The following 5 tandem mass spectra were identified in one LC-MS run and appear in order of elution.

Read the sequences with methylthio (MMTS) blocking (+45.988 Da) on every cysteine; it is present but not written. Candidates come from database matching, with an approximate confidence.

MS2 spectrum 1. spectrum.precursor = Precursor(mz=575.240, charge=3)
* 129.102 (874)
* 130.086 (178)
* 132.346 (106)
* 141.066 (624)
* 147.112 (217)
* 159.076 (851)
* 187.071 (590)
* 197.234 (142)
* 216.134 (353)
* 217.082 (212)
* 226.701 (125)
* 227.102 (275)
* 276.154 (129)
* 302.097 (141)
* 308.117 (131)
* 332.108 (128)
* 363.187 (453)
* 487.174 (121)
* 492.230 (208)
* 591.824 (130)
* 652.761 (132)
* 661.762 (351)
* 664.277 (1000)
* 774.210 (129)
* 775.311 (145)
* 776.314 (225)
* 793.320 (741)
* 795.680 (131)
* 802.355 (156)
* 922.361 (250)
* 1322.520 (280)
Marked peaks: 147.11 y_1+, 276.15 y_2+, 363.19 y_3+, 492.23 y_4+, 664.28 y_6+, 793.32 y_7+, 922.36 y_8+, 1322.52 y_12+, 661.76 y_12++, 187.07 b_2+, 802.36 b_8+, 129.10 y_1-H2O+, 130.09 y_1-NH3+, 775.31 y_7-H2O+, 652.76 y_12-H2O++, 159.08 a_2+, 216.13 SK internal, 217.08 ES internal, 227.10 PE internal, 302.10 EGD internal, 332.11 DES internal
Match: GESKPESSEEGDESEK, probability 0.99
Calculated mass: 1722.7068 Da | Bond coverage: 9 of 15 | Observed mass: 1722.698 Da | Stretches of unproven order: G1-E2, S3-K4, P5-S8, G11-D12

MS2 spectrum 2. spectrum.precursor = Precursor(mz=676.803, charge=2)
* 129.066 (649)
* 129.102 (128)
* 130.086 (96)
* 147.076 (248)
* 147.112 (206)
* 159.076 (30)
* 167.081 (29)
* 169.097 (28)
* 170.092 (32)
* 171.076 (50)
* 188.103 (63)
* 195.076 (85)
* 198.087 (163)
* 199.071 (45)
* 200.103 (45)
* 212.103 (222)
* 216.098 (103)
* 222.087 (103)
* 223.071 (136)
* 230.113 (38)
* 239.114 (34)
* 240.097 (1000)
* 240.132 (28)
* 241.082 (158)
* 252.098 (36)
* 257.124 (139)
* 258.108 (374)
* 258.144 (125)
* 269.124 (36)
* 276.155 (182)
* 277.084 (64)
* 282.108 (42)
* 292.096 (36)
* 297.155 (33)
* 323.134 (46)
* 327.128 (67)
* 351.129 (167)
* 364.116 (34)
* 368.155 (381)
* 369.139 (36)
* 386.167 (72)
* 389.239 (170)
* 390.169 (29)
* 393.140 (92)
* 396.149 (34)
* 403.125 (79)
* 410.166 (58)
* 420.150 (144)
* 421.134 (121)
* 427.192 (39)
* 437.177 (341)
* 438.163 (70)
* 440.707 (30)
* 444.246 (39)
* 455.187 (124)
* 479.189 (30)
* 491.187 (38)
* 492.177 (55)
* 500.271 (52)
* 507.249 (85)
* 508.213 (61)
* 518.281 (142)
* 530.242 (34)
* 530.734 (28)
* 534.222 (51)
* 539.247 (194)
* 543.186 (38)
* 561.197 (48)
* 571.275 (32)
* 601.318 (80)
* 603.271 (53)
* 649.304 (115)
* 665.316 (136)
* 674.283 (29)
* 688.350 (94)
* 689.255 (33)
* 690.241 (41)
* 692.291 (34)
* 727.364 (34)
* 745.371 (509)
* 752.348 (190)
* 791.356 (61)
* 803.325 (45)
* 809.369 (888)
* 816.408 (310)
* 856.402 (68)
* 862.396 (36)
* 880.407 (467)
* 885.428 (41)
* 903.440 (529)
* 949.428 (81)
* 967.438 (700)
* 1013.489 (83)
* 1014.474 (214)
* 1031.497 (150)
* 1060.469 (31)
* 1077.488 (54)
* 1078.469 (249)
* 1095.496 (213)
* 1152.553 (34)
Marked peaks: 147.11 y_1+, 276.16 y_2+, 389.24 y_3+, 518.28 y_4+, 665.32 y_5+, 752.35 y_6+, 809.37 y_7+, 880.41 y_8+, 440.71 y_8++, 967.44 y_9+, 1095.50 y_10+, 258.11 b_2+, 386.17 b_3+, 129.10 y_1-H2O+, 130.09 y_1-NH3+, 258.14 y_2-H2O+, 500.27 y_4-H2O+, 601.32 y_5-CH4SO+, 688.35 y_6-CH4SO+, 745.37 y_7-CH4SO+, 791.36 y_7-H2O+, 816.41 y_8-CH4SO+, 862.40 y_8-H2O+, 903.44 y_9-CH4SO+, 949.43 y_9-H2O+, 1031.50 y_10-CH4SO+, 1077.49 y_10-H2O+, 1078.47 y_10-NH3+, 539.25 y_10-H2O++, 603.27 y_11-H2O++, 240.10 b_2-H2O+, 241.08 b_2-NH3+, 368.16 b_3-H2O+, 369.14 b_3-NH3+, 455.19 b_4-H2O+, 230.11 a_2+, 129.07 AG internal, 159.08 SA internal, 188.10 QS-CO internal, 198.09 QS-H2O internal, 216.10 QS internal, 257.12 QQ internal, 277.08 M[Oxidation]E internal, 292.10 GSM[Oxidation] internal, 364.12 SM[Oxidation]E internal, 390.17 M[Oxidation]EL internal, 421.13 GSM[Oxidation]E internal
Match: EQQSAGSM[Oxidation]ELEK, probability 0.99
Calculated mass: 1351.5926 Da | Bond coverage: 10 of 11 | Observed mass: 1351.591 Da | Stretches of unproven order: E1-Q2

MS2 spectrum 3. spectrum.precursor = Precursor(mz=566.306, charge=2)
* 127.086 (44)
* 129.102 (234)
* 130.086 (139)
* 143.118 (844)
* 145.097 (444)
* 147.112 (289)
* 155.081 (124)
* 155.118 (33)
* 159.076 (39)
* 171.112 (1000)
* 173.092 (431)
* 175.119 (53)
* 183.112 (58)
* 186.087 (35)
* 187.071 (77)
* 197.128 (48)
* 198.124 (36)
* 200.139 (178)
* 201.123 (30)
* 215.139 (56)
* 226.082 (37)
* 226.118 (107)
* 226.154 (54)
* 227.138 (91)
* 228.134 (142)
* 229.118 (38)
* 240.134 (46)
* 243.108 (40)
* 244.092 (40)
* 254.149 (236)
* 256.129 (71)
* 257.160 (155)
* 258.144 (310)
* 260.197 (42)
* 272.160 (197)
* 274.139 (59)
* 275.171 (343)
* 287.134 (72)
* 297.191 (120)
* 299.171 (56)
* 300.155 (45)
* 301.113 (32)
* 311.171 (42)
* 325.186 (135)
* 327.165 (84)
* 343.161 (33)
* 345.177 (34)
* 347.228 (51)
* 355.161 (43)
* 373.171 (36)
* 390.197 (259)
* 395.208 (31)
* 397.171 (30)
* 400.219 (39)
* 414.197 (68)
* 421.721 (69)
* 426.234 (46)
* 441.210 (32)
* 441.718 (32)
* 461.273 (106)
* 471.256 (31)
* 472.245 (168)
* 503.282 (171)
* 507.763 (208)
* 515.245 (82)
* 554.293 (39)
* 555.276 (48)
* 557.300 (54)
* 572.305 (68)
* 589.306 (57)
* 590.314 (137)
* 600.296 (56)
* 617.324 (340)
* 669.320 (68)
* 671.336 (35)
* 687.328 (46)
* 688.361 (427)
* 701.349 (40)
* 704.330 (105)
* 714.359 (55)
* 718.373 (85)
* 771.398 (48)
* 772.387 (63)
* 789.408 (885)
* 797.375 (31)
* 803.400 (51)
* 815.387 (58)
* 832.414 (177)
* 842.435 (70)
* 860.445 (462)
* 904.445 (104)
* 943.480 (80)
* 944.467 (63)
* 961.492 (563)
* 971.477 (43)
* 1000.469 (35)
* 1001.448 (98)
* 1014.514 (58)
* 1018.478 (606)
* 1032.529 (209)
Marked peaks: 147.11 y_1+, 275.17 y_2+, 390.20 y_3+, 503.28 y_4+, 617.32 y_5+, 688.36 y_6+, 789.41 y_7+, 395.21 y_7++, 860.45 y_8+, 961.49 y_9+, 1032.53 y_10+, 171.11 b_2+, 272.16 b_3+, 129.10 y_1-H2O+, 130.09 y_1-NH3+, 257.16 y_2-H2O+, 258.14 y_2-NH3+, 373.17 y_3-NH3+, 600.30 y_5-NH3+, 671.34 y_6-NH3+, 771.40 y_7-H2O+, 772.39 y_7-NH3+, 842.44 y_8-H2O+, 421.72 y_8-H2O++, 943.48 y_9-H2O+, 944.47 y_9-NH3+, 472.25 y_9-H2O++, 1014.51 y_10-H2O+, 507.76 y_10-H2O++, 254.15 b_3-H2O+, 325.19 b_4-H2O+, 426.23 b_5-H2O+, 143.12 a_2+, 557.30 parent-H2O++, 145.10 AT-CO internal, 155.08 AT-H2O internal, 173.09 AT internal, 186.09 AN internal, 200.14 NL-CO internal, 201.12 LD-CO internal, 228.13 NL internal, 229.12 LD internal, 244.09 DQ internal, 256.13 TAT-H2O internal, 274.14 TAT internal, 287.13 TAN internal, 299.17 ANL internal, 343.16 NLD internal, 345.18 ATAT internal, 400.22 TANL internal, 414.20 ANLD internal
Match: VATATANLDQK, probability 0.90
Calculated mass: 1130.5932 Da | Bond coverage: 10 of 10 | Observed mass: 1130.597 Da | Stretches of unproven order: none

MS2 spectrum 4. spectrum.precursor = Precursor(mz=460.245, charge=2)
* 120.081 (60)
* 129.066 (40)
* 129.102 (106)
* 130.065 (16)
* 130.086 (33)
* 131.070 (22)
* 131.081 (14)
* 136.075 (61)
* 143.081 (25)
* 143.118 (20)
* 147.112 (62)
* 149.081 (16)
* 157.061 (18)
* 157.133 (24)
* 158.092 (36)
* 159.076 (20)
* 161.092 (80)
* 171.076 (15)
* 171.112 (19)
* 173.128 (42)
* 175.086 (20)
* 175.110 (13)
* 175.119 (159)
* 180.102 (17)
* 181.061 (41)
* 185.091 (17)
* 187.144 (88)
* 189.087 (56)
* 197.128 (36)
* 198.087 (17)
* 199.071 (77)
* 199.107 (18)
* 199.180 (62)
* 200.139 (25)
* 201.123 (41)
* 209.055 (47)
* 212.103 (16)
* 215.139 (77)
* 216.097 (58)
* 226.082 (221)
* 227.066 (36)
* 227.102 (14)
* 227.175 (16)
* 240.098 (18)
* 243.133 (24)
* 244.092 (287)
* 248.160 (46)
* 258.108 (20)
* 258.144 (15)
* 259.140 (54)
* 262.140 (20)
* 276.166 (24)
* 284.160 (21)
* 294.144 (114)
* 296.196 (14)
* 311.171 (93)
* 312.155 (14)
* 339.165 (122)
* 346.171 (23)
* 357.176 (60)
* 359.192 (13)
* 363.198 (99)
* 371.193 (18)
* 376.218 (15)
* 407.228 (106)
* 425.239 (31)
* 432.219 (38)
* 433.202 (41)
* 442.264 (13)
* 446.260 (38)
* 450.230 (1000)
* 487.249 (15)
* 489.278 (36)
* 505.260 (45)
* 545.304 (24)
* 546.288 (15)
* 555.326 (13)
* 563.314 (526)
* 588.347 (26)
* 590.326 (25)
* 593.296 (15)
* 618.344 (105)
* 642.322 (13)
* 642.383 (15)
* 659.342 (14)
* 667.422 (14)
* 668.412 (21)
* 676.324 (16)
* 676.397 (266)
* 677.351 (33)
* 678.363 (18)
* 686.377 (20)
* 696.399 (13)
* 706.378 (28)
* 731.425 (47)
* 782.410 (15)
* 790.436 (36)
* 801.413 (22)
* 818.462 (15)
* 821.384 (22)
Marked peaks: 175.12 y_1+, 276.17 y_2+, 363.20 y_3+, 450.23 y_4+, 563.31 y_5+, 676.40 y_6+, 790.44 y_7+, 244.09 b_2+, 357.18 b_3+, 158.09 y_1-NH3+, 259.14 y_2-NH3+, 346.17 y_3-NH3+, 432.22 y_4-H2O+, 433.20 y_4-NH3+, 545.30 y_5-H2O+, 546.29 y_5-NH3+, 226.08 b_2-H2O+, 227.07 b_2-NH3+, 339.17 b_3-H2O+, 216.10 a_2+, 161.09 ST-CO internal, 171.08 ST-H2O internal, 173.13 IS-CO internal, 189.09 ST internal, 199.18 LI-CO internal, 201.12 IS internal, 227.18 LI internal
Match: ENLISSTR, probability 0.99
Calculated mass: 918.4771 Da | Bond coverage: 7 of 7 | Observed mass: 918.475 Da | Stretches of unproven order: none

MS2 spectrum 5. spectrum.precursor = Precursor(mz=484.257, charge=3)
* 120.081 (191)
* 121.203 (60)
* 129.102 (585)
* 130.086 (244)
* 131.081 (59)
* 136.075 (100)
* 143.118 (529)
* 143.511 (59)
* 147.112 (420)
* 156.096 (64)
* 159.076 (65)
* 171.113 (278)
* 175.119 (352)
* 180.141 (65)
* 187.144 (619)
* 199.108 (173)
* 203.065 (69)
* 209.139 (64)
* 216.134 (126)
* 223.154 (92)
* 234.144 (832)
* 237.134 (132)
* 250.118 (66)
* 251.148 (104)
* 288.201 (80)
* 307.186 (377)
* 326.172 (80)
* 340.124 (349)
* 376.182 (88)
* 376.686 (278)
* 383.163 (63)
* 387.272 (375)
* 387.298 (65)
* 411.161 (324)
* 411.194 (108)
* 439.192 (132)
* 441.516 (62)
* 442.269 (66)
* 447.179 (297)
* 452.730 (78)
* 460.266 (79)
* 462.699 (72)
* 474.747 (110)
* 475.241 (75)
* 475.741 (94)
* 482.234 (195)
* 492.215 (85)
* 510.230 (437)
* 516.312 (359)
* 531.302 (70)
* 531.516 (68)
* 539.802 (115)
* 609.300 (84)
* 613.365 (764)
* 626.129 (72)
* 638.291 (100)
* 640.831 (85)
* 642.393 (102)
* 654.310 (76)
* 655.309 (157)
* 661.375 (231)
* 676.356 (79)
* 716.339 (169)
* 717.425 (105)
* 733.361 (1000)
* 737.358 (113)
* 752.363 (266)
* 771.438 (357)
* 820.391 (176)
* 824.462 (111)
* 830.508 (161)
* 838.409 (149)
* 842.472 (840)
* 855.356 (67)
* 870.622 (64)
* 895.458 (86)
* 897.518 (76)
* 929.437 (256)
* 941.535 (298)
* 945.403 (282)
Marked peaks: 175.12 y_1+, 288.20 y_2+, 387.27 y_3+, 516.31 y_4+, 613.37 y_5+, 307.19 y_5++, 771.44 y_7+, 842.47 y_8+, 941.54 y_9+, 539.80 y_10++, 640.83 y_12++, 676.36 y_13++, 171.11 b_2+, 510.23 b_5+, 609.30 b_6+, 737.36 b_8+, 838.41 b_9+, 824.46 y_8-H2O+, 492.22 b_5-H2O+, 820.39 b_9-H2O+, 143.12 a_2+, 482.23 a_5+, 326.17 PEV internal, 340.12 SDH internal, 411.16 ASDH internal, 439.19 SDHV internal
Match: VASDHVAGTPEVLR, probability 0.99
Calculated mass: 1449.7576 Da | Bond coverage: 12 of 13 | Observed mass: 1449.749 Da | Stretches of unproven order: S3-D4

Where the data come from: The sample was obtained from Marchantia polymorpha. Proteins were subjected to digestion with trypsin. The fragmentation method was HCD, and the measurements were made on Orbitrap Exploris 480.